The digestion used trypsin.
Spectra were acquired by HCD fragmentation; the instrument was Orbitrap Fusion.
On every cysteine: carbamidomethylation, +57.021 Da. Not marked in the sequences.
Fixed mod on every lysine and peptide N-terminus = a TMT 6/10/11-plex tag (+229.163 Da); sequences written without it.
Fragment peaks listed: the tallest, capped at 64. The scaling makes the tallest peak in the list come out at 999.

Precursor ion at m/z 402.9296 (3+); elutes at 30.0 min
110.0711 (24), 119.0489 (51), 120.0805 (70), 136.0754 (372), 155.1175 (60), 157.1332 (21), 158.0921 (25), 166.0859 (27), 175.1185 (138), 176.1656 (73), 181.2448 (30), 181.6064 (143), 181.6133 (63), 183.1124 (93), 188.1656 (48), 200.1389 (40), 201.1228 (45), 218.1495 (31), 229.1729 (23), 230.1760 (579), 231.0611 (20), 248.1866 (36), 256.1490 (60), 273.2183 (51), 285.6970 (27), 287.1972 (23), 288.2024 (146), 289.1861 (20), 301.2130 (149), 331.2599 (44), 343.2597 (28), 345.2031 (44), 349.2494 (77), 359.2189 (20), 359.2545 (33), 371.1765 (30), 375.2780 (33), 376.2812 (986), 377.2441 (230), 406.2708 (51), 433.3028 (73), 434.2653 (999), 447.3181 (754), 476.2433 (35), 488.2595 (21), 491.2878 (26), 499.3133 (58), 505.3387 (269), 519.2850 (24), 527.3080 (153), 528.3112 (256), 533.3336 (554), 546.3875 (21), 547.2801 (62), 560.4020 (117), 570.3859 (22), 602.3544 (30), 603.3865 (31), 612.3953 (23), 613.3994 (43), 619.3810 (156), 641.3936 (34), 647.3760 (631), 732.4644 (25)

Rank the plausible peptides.
FGVNLAK (confidence 0.99)

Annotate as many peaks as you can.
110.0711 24 unassigned
119.0489 51 unassigned
120.0805 70 imm F
136.0754 372 unassigned
155.1175 60 unassigned
157.1332 21 unassigned
158.0921 25 unassigned
166.0859 27 unassigned
175.1185 138 unassigned
176.1656 73 unassigned
181.2448 30 unassigned
181.6064 143 unassigned
181.6133 63 unassigned
183.1124 93 unassigned
188.1656 48 unassigned
200.1389 40 unassigned
201.1228 45 unassigned
218.1495 31 unassigned
229.1729 23 unassigned
230.1760 579 unassigned
231.0611 20 unassigned
248.1866 36 unassigned
256.1490 60 unassigned
273.2183 51 unassigned
285.6970 27 unassigned
287.1972 23 unassigned
288.2024 146 unassigned
289.1861 20 unassigned
301.2130 149 unassigned
331.2599 44 unassigned
343.2597 28 unassigned
345.2031 44 unassigned
349.2494 77 a1
359.2189 20 unassigned
359.2545 33 y1-NH3
371.1765 30 unassigned
375.2780 33 unassigned
376.2812 986 y1
377.2441 230 b1
406.2708 51 a2
433.3028 73 unassigned
434.2653 999 b2
447.3181 754 y2
476.2433 35 unassigned
488.2595 21 unassigned
491.2878 26 unassigned
499.3133 58 unassigned
505.3387 269 a3
519.2850 24 unassigned
527.3080 153 unassigned
528.3112 256 unassigned
533.3336 554 b3
546.3875 21 unassigned
547.2801 62 unassigned
560.4020 117 y3
570.3859 22 unassigned
602.3544 30 unassigned
603.3865 31 unassigned
612.3953 23 unassigned
613.3994 43 unassigned
619.3810 156 a4
641.3936 34 unassigned
647.3760 631 b4
732.4644 25 unassigned